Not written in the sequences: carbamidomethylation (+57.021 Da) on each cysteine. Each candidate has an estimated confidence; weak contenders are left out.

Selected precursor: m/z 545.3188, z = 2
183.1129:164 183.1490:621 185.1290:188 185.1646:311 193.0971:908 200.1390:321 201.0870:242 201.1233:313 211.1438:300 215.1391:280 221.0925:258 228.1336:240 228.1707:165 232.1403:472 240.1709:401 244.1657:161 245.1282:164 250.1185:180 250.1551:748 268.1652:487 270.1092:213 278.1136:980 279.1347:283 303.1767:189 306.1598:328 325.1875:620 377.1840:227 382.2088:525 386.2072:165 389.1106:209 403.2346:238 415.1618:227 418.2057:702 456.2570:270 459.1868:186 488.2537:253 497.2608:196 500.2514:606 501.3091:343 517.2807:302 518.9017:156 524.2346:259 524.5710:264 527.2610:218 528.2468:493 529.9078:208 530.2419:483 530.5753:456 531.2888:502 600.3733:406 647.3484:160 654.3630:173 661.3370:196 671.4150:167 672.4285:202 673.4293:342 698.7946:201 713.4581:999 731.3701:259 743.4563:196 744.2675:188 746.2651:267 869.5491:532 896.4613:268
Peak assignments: a2 (193.0971) | b2 (221.0925) | y2 (244.1657) | a3 (250.1185) | b3 (278.1136) | b4 (377.1840) | y5 (501.3091) | y6 (600.3733) | y7 (713.4581) | y9 (869.5491)
Sequences that fit: {"GYGVIVTVGPK": "firm, 99%"}
Theoretical neutral mass: 1088.6230 Da
Backbone bonds with an ion: 6 of 10
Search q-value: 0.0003
Protein match: threonine--tRNA ligase (CTHT_0060580, G0SF27)
Protein positions: 477-487
Taxon: Chaetomium thermophilum

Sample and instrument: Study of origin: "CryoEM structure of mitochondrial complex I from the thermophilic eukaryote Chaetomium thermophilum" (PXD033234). The sample was prepared from Thermochaetoides thermophila. Sample conditions: material: purified mitochondrial complex I. The digesting enzyme was trypsin. Acquisition: HCD on Orbitrap Fusion Lumos.